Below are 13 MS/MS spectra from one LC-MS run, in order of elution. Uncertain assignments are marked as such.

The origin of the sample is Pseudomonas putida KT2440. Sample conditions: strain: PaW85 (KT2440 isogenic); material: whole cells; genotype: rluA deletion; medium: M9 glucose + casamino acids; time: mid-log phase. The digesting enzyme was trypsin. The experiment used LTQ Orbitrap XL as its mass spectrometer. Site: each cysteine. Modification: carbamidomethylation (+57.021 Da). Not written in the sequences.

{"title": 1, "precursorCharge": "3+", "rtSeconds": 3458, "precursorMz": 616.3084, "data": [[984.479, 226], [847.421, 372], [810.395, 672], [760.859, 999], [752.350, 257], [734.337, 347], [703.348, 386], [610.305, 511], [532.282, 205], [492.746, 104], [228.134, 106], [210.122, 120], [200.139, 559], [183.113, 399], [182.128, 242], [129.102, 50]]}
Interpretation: QVVN(deam)GLNHHLSDTQQR (confidence 0.90)
Error: -2.6 ppm
Protein's organism: Pseudomonas putida
Precursor neutral mass: 1845.903 Da
Peak identities: 532.282 (y4) | 734.337 (y6) | 847.421 (y7) | 984.479 (y8) | 492.746 (y8^2) | 703.348 (y12^2) | 760.859 (y13^2) | 810.395 (y14^2) | 228.134 (b2) | 752.350 (y13-17^2) | 210.122 (b2-18) | 200.139 (a2) | 610.305 (precursor-18^3)

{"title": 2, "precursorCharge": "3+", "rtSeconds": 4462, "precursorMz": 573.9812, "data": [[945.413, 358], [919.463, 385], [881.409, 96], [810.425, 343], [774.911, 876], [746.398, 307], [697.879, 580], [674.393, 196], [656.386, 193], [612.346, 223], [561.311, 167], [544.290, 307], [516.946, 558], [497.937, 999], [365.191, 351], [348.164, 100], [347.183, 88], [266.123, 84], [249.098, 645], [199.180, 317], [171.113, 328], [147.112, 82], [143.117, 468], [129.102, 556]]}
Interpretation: VAGPGNGISHIRDGQLK as its M+1 isotope (confidence 0.90)
Protein's organism: Pseudomonas putida
Precursor neutral mass: 1718.922 Da (M+1 peak)
Peak identities: 147.112 (y1) | 612.346 (y11^2) | 697.879 (y13^2) | 746.398 (y14^2) | 497.937 (y14^3) | 774.911 (y15^2) | 516.946 (y15^3) | 810.425 (y16^2) | 171.113 (b2) | 129.102 (y1-18) | 143.117 (a2)

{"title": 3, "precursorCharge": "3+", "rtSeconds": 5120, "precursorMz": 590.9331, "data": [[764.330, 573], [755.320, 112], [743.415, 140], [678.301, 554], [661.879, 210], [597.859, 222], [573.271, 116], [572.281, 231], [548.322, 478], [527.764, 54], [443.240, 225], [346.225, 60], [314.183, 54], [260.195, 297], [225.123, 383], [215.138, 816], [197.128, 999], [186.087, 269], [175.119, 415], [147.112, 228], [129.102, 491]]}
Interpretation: ELGDGDEGHNEVEELK as its M+1 isotope (confidence 0.90)
Protein's organism: Pseudomonas putida
Precursor neutral mass: 1769.777 Da (M+1 peak)
Peak identities: 147.112 (y1) | 260.195 (y2) | 527.764 (y9^2) | 678.301 (y12^2) | 764.330 (y14^2) | 129.102 (y1-18) | 755.320 (y14-18^2) | 225.123 (b2-18) | 215.138 (a2)

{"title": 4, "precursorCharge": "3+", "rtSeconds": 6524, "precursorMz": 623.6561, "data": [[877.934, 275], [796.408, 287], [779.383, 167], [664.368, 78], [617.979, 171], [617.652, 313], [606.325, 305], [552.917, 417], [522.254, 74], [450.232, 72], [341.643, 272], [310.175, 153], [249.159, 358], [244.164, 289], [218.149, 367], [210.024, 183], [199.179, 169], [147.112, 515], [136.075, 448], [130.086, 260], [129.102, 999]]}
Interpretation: LYDRIKNGEDFGELAK as its M+1 isotope (confidence 0.90)
Protein's organism: Pseudomonas putida
Precursor neutral mass: 1867.946 Da (M+1 peak)
Peak identities: 147.112 (y1) | 218.149 (y2) | 664.368 (y6) | 779.383 (y7) | 796.408 (y14^2) | 877.934 (y15^2) | 129.102 (y1-18) | 130.086 (y1-17) | 249.159 (a2) | 617.652 (precursor-17^3) | 136.075 (Imm-Y)

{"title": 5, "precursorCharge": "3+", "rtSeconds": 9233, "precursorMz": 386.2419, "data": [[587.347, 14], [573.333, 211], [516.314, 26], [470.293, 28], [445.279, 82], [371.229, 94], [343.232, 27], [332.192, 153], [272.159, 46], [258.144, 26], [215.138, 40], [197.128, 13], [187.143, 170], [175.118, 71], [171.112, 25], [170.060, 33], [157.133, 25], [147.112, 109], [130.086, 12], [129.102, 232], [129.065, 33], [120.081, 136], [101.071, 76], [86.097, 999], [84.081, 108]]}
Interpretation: TIGVVLGALGQK as its M+1 isotope (confidence 0.99)
Protein's organism: Pseudomonas putida
Precursor neutral mass: 1155.704 Da (M+1 peak)
Peak identities: 147.112 (y1) | 332.192 (y3) | 445.279 (y4) | 516.314 (y5) | 573.333 (y6) | 215.138 (b2) | 272.159 (b3) | 371.229 (b4) | 470.293 (b5) | 129.102 (y1-18) | 130.086 (y1-17) | 258.144 (y2-17) | 197.128 (b2-18) | 187.143 (a2) | 343.232 (a4) | 129.065 (internal GA) | 171.112 (internal IG) | 84.081 (Imm-K-17) | 86.097 (Imm-L/I) | 101.071 (Imm-Q)

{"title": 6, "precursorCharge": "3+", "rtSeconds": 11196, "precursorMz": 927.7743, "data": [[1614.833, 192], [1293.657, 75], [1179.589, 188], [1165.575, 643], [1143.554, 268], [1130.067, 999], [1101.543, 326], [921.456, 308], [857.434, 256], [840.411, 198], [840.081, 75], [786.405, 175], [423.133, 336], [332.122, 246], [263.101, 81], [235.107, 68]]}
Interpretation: DFCVGPTHEEVITDLARNELSSYK as its M+1 isotope (confidence 0.60) or something unlisted (confidence 0.40)
Precursor neutral mass: 2780.301 Da (M+1 peak)
Peak identities: 840.411 (y7) | 1101.543 (y19^2) | 1130.067 (y20^2) | 1179.589 (y21^2) | 840.081 (y22^3) | 263.101 (b2) | 423.133 (b3) | 235.107 (a2) | 921.456 (precursor-18^3)

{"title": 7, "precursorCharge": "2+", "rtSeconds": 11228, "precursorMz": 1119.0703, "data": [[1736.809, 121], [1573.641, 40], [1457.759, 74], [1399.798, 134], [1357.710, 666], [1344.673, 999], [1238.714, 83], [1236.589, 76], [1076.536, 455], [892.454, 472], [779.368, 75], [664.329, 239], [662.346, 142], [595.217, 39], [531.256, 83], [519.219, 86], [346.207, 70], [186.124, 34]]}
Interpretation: MVGKDTFIPTDDMAAALIAQK as its M+1 isotope (confidence 0.60) or something unlisted (confidence 0.40)
Precursor neutral mass: 2236.126 Da (M+1 peak)
Peak identities: 346.207 (y3) | 1344.673 (y13) | 1457.759 (y14) | 531.256 (b5) | 779.368 (b7) | 892.454 (b8) | 664.329 (y13-17^2) | 186.124 (internal GK)

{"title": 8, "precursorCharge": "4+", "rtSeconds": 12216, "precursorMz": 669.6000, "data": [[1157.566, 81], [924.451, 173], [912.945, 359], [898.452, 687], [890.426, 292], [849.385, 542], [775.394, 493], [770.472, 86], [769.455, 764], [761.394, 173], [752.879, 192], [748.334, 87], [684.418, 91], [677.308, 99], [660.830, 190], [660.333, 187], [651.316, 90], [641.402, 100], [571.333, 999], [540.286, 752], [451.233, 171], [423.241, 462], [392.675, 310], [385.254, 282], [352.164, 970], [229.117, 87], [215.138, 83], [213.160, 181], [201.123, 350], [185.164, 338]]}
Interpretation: ANHIDRELQLEGQLDDAALWLPR as its M+2 isotope (confidence 0.65) or ANHIDRELQLEGQLDDAAIWLPR as its M+2 isotope (confidence 0.25)
Precursor neutral mass: 2674.371 Da (M+2 peak)
Peak identities under the best match: 385.254 (y3) | 571.333 (y4) | 684.418 (y5) | 660.333 (b11^2) | 752.879 (b13^2) | 924.451 (b16^2) | 660.830 (b11^2 isotope)

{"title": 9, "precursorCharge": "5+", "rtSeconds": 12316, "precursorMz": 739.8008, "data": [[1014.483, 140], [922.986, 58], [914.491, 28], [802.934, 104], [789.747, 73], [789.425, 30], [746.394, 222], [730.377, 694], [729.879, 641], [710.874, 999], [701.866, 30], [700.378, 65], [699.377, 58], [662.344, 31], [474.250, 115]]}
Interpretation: TTGAFIVIDRLTNGTVGAGMIIAPPVLPHGSTGHHGK as its M+2 isotope (confidence 0.50) or TTGAFIVIDRLTN(deam)GTVGAGMIIAPPVLPHGSTGHHGK as its M+1 isotope (confidence 0.05) or something unlisted (confidence 0.45)
Precursor neutral mass: 3693.968 Da (M+2 peak)
Peak identities under the best match: 1014.483 (y10) | 662.344 (y13^2) | 710.874 (y14^2) | 474.250 (y14^3) | 746.394 (y15^2) | 802.934 (y16^2) | 922.986 (b19^2) | 701.866 (y14-18^2) | 914.491 (b19-17^2)

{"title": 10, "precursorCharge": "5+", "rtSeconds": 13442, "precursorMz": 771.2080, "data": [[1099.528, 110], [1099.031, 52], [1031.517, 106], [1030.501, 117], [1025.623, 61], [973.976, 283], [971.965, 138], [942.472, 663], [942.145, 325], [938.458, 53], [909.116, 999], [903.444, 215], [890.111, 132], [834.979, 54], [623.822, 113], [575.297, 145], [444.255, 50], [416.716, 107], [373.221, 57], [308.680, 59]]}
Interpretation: MKIIILGAGQVGGTLAEHLASEANDITVVDTDGDRLR as its M+3 isotope (confidence 0.85) or something unlisted (confidence 0.15)
Protein's organism: Pseudomonas putida
Precursor neutral mass: 3851.004 Da (M+3 peak)
Peak identities: 308.680 (y5^2) | 416.716 (y7^2) | 623.822 (y11^2) | 938.458 (y17^2) | 973.976 (y18^2) | 1030.501 (y19^2) | 1099.031 (y20^2) | 890.111 (y25^3) | 909.116 (y26^3) | 942.145 (y27^3) | 373.221 (b3) | 1025.623 (b10) | 942.472 (y27^3 isotope) | 1099.528 (y20^2 isotope)

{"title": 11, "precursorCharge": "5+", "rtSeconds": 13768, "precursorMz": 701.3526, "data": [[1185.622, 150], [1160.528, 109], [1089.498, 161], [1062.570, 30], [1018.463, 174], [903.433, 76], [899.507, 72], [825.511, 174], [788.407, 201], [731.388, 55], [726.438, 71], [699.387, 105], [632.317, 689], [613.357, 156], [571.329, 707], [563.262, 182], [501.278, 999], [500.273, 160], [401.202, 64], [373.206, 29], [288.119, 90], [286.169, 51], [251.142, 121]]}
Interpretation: FIMGNPLIQDTFNTNRWDYLYSLQPGGGKR as its M+1 isotope (confidence 0.20) or FIMGNPLLQDTFNTNRWDYLYSLQPGGGKR as its M+1 isotope (confidence 0.20) or FIMGNPLLQDTFNTNRWDYLYSIQPGGGKR as its M+1 isotope (confidence 0.20) or something unlisted (confidence 0.40)
Precursor neutral mass: 3501.727 Da (M+1 peak)
Peak identities under the best match: 571.329 (y6) | 286.169 (y6^2) | 699.387 (y7) | 899.507 (y9) | 1062.570 (y10) | 563.262 (b5)

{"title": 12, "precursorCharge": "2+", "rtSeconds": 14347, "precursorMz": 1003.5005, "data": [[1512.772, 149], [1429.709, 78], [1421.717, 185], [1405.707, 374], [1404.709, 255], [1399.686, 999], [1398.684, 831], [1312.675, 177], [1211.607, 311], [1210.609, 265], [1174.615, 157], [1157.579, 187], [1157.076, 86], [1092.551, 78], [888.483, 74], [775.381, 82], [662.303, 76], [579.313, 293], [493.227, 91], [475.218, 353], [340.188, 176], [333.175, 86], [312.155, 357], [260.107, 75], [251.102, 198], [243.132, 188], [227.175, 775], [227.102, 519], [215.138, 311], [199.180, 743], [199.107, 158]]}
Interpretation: EISYISTGGGAFLEFVEGK as its M+2 isotope (confidence 0.90)
Protein's organism: Pseudomonas putida
Precursor neutral mass: 2004.986 Da (M+2 peak)
Peak identities: 333.175 (y3) | 579.313 (y5) | 1210.609 (y12) | 1398.684 (y14) | 243.132 (b2) | 493.227 (b4) | 312.155 (b3-18) | 475.218 (b4-18) | 215.138 (a2) | 1211.607 (y12 isotope) | 1399.686 (y14 isotope)

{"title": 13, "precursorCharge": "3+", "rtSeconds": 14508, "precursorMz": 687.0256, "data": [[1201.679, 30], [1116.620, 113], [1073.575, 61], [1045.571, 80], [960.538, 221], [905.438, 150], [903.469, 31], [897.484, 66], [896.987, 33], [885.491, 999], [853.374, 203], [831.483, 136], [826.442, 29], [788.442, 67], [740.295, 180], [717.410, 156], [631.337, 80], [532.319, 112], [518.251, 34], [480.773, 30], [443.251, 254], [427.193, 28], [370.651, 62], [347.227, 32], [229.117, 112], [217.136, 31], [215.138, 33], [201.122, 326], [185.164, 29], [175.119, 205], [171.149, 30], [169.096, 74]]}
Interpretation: DLSTATWDALVPAGQPFLR as its M+1 isotope (confidence 0.90)
Protein's organism: Pseudomonas putida
Precursor neutral mass: 2058.055 Da (M+1 peak)
Peak identities: 175.119 (y1) | 532.319 (y4) | 717.410 (y6) | 788.442 (y7) | 885.491 (y8) | 443.251 (y8^2) | 229.117 (b2) | 201.122 (a2) | 169.096 (internal PA)